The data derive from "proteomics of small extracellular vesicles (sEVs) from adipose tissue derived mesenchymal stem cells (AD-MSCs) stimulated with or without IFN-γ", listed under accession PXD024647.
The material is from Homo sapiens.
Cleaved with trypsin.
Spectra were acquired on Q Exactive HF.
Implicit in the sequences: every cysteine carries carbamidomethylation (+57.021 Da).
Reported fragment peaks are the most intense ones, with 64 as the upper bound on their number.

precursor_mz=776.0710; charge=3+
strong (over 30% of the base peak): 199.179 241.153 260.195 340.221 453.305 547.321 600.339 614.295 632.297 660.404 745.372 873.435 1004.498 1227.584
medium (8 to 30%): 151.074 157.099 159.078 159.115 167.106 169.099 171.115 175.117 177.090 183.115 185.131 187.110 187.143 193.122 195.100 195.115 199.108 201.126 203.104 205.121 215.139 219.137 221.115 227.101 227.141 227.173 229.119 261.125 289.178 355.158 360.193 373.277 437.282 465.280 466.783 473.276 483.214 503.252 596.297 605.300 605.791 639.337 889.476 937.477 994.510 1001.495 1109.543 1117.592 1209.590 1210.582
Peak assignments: y1 = 175.12, int(LT-CO) = 187.14, int(PE-CO) = 199.11, int(LT) = 215.14, int(PE) = 227.10, int(EV) = 229.12, b2 = 241.15, int(LM[Oxidation]) = 261.13, b3 = 340.22, int(PEQ) = 355.16, int(VLM[Oxidation]) = 360.19, b4 = 453.31, int(VLM[Oxidation]L) = 473.28, int(PEQQ) = 483.21, y4 = 503.25, int(PEQQL) = 596.30, b5 = 600.34, y10-H2O++ = 605.30, y10-NH3++ = 605.79, y10++ = 614.30, y5 = 632.30, y6 = 745.37, y7 = 873.44, y8 = 1001.50, y10-H2O = 1209.59, y10 = 1227.58
Assignment: [Formyl]-IVVLM[Oxidation]LTGEVPEQQLEEAQR, 0.90
Formula: C100H168N26O35S
Precursor error: +1.1 ppm
Intensity explained: 50%
Backbone bonds with an ion: 11 of 19
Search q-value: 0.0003
Protein's organism: Homo sapiens
Precursor neutral mass: 2325.191 Da
Stretches of unproven order: I1-V2, L6-V10, P11-E12, E17-Q19